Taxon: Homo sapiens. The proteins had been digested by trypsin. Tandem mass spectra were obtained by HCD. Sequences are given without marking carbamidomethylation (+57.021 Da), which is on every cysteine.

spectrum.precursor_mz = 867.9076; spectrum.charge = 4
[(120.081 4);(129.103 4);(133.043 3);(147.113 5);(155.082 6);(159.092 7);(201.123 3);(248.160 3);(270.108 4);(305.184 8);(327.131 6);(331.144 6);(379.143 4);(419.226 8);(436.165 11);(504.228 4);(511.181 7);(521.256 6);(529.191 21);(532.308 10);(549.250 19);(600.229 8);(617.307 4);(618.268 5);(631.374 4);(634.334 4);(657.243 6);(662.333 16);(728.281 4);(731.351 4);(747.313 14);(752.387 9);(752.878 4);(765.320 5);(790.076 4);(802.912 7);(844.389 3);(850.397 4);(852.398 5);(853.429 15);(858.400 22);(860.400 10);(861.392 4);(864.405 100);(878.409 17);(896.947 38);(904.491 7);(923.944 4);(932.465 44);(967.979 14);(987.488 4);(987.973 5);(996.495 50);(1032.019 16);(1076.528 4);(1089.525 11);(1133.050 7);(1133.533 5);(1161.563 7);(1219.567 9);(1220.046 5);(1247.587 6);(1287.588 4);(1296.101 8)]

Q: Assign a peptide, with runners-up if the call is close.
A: IGCFALSEPGN[+0.9840]GSDAGAASTTARAEGDSWVLNGTK
Confidence in the match: 99%

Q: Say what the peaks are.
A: 120.081 F immonium; 129.103 y1-H2O+; 133.043 C(cam) immonium; 147.113 y1+; 155.082 int PG; 159.092 W immonium; 201.123 int LS; 248.160 y2+; 270.108 int PGN[+0.9840]; 305.184 y3+; 327.131 int PGN[+0.9840]G; 331.144 b3+; 379.143 int CFA; 419.226 y4+; 436.165 int GCFA; 521.256 a5+; 529.191 int PGN[+0.9840]GSD; 532.308 y5+; 549.250 b5+; 631.374 y6+; 634.334 a6+; 662.333 b6+; 731.351 b7-H2O+; 752.387 y14++; 802.912 y15++; 853.429 y16++; 860.400 b8-H2O+; 864.405 y27+++; 878.409 b8+; 896.947 y17++; 904.491 y8+; 923.944 y18-NH3++; 932.465 y18++; 967.979 y19++; 987.488 y20-H2O++; 987.973 y20-NH3++; 996.495 y20++; 1032.019 y21++; 1076.528 y10+; 1089.525 y22++; 1133.050 y23++; 1161.563 y24++; 1247.587 y26++; 1287.588 y27-NH3++; 1296.101 y27++

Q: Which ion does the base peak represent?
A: Peak at m/z 864.405, assigned y27+++: the last 27 residues (PGNGSDAGAASTTARAEGDSWVLNGTK), charge 3+.

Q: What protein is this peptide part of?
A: Short-chain specific acyl-CoA dehydrogenase, mitochondrial (ACADS, P16219), residues 149 to 183.

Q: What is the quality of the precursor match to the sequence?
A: Expected m/z 867.9048; deviation +3.3 ppm.

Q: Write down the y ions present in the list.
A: y1, y2, y3, y4, y5, y6, y8, y10, y14, y15, y16, y17, y18, y19, y20, y21, y22, y23, y24, y26 and y27.